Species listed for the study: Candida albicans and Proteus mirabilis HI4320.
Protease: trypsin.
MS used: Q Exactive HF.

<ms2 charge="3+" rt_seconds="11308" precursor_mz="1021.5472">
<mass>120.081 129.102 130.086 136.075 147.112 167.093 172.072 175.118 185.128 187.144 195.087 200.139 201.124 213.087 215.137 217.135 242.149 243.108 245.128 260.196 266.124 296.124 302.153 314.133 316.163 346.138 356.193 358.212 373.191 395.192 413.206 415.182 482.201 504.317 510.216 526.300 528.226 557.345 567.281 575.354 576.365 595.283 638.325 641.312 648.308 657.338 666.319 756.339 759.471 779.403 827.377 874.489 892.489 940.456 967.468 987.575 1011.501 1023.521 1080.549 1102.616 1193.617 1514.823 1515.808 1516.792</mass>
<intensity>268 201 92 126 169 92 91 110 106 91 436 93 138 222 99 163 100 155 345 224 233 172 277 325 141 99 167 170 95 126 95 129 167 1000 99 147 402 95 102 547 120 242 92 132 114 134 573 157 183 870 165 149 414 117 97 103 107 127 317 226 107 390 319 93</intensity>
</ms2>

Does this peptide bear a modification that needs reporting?
No, none to report.

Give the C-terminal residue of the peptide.
Lysine, written K.

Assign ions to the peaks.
[(120.08, "imm. F"), (129.10, "y1-H2O"), (130.09, "y1-NH3"), (147.11, "y1"), (167.09, "a2"), (172.07, "internal-GN"), (185.13, "internal-IA"), (195.09, "b2"), (201.12, "internal-TV"), (213.09, "internal-PD"), (217.14, "internal-PF-CO"), (242.15, "internal-GLA"), (243.11, "internal-AGN"), (245.13, "internal-PF"), (260.20, "y2"), (266.12, "b3"), (296.12, "internal-PDT-H2O"), (302.15, "internal-IMG"), (314.13, "internal-PDT"), (316.16, "internal-APF"), (356.19, "internal-LAGN"), (358.21, "internal-PFI"), (373.19, "internal-MGLA"), (415.18, "internal-DIDA"), (482.20, "b5"), (504.32, "y4"), (528.23, "internal-PDTVD"), (575.35, "y5"), (595.28, "b6"), (638.33, "a7"), (641.31, "internal-PDTVDI"), (648.31, "b7-H2O"), (666.32, "b7"), (759.47, "y7"), (779.40, "b8"), (874.49, "y8"), (892.49, "b9"), (987.58, "y9"), (1023.52, "b10"), (1080.55, "b11"), (1102.62, "y10"), (1193.62, "b12"), (1514.82, "y14")]

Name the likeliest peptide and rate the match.
1. GHATDIAIIMGLAGNLPDTVDIDAIAPFIK (confident, 99%)